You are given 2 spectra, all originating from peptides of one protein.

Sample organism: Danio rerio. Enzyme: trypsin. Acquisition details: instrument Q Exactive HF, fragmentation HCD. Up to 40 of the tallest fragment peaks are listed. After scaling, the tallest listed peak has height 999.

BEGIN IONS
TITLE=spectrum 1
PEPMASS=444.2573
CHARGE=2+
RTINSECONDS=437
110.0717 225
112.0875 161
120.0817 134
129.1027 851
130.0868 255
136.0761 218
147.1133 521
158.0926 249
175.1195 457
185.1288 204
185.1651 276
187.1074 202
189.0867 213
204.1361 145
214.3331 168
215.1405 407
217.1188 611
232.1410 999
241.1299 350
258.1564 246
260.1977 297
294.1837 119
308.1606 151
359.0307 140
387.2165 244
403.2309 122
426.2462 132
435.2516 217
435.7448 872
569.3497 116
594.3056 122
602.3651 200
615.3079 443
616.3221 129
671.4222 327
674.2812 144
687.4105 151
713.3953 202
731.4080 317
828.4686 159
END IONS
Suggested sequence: REVLASGR
Confidence: 99%
Competing matches: nothing close
Peaks accounted for: 112.0875 -> imm. R-NH3; 158.0926 -> y1-NH3; 175.1195 -> y1; 232.1410 -> y2; 258.1564 -> a2; 435.2516 -> p-H2O++; 435.7448 -> p-NH3++; 602.3651 -> y6; 713.3953 -> b7; 731.4080 -> y7

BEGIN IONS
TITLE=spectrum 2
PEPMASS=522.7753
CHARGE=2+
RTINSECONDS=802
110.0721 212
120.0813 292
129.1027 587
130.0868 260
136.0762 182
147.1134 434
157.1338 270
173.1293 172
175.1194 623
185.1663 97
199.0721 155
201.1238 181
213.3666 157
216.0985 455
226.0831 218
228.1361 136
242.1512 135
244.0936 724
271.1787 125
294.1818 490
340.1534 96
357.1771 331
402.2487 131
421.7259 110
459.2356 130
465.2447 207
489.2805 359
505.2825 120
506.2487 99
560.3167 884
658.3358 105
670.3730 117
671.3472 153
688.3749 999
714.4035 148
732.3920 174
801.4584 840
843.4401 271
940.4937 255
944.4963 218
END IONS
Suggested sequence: NELQASAGVR
Confidence: 99%
Competing matches: nothing close
Peaks accounted for: 175.1194 -> y1; 216.0985 -> a2; 226.0831 -> b2-H2O; 228.1361 -> internal-AGV; 242.1512 -> internal-LQ; 244.0936 -> b2; 340.1534 -> b3-NH3; 357.1771 -> b3; 402.2487 -> y4; 489.2805 -> y5; 560.3167 -> y6; 671.3472 -> y7-NH3; 688.3749 -> y7; 801.4584 -> y8

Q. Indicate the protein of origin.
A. Uncharacterized protein col6a3 isoform X1 (col6a3, A0AC58GGD6).